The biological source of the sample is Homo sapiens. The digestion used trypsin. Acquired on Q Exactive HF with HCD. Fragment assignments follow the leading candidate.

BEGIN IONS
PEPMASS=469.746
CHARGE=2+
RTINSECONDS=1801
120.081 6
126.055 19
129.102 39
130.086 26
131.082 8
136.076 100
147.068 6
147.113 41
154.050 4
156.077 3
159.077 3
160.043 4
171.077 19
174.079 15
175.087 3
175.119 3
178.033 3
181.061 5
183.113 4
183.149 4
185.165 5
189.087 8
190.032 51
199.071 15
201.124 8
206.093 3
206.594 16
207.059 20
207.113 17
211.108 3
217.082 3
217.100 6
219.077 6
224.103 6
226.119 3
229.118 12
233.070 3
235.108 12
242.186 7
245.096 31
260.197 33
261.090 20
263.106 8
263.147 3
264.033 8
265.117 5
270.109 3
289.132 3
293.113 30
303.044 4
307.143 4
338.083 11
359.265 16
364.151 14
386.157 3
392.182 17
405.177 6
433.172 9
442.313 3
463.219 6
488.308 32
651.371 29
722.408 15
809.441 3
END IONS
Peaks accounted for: y1 +K at 147.113, y2 +I at 260.197, y3 +V at 359.265, y4 +E at 488.308, y5 +Y at 651.371, y6 +A at 722.408, y7 +S at 809.441, b2 +ES at 217.082, y1-H2O at 129.102, y1-NH3 at 130.086, y2-H2O at 242.186, b2-H2O at 199.071, b3-H2O at 270.109, b4-H2O at 433.172, a2 at 189.087, int(AYE) at 364.151, int(YEV) at 392.182, int(AYEV) at 463.219, imm(Y) at 136.076
Likeliest peptide: ESAYEVIK
Estimated confidence: confident
Intensity explained: 50% | Bonds covered: 7 of 7 | Peptide ends: one end was not made by the enzyme